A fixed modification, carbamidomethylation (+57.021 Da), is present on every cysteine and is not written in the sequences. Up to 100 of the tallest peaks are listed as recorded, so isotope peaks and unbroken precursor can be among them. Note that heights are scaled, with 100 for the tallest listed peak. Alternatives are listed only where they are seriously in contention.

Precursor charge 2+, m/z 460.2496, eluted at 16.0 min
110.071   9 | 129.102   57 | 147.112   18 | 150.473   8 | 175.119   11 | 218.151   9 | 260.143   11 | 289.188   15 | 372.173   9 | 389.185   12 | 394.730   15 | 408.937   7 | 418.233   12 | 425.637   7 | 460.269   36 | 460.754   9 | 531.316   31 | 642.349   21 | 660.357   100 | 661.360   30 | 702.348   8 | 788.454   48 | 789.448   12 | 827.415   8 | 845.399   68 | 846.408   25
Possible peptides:
1) MKELEAAK [high]
Modified residues: none
Elemental formula: C39H70N10O13S
Mass error: +0.2 ppm
Intensity explained: 65%
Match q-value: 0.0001
Species: Rattus norvegicus
Precursor neutral mass: 918.485 Da
Annotated peaks: 129.102 = y1-H2O; 147.112 = y1; 218.151 = y2; 260.143 = b2; 289.188 = y3; 389.185 = b3; 394.730 = y7(2+); 418.233 = y4; 531.316 = y5; 642.349 = y6-H2O; 660.357 = y6; 661.360 = y6 M+1; 702.348 = b6; 788.454 = y7

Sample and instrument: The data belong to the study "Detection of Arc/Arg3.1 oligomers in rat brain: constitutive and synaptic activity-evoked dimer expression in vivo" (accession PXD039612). Species of origin: Rattus norvegicus. Protease for the digest: trypsin. The peptide ions were fragmented by HCD; the mass spectrometer was Orbitrap Exploris 480.